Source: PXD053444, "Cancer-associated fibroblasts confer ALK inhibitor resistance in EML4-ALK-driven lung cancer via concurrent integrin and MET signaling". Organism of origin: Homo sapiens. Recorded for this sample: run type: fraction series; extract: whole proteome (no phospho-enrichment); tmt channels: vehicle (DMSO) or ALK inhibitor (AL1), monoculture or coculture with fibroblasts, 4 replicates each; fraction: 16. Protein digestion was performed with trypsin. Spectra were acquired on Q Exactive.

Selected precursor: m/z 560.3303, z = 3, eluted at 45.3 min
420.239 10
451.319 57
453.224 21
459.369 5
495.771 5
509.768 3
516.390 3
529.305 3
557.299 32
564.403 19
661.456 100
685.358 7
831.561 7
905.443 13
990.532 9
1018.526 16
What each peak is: 420.239 = b1, 451.319 = y1, 453.224 = b5 2+, 509.768 = b6 2+, 529.305 = a2, 557.299 = b2, 564.403 = y2, 661.456 = y3, 685.358 = b3, 831.561 = y5, 905.443 = b5, 990.532 = a6, 1018.526 = b6
Ranked matches:
#1 [+304.2071]-DHQYGLPIK[+304.2071] (99%)
Mods: a TMTpro tag on the N-terminus and a TMTpro tag on K9 | Formula: C65[13C]14H125N15[15N]4O20 | Monoisotopic mass: 1677.9699 Da | Precursor mass error: -0.5 ppm | Explained intensity: 96% | Bonds covered: 8 of 8 | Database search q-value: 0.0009 | Source protein: Nucleolar protein 10 (NOL10, Q9BSC4) | Organism: Homo sapiens | Precursor neutral mass: 1677.969 Da | Stretches of unproven order: none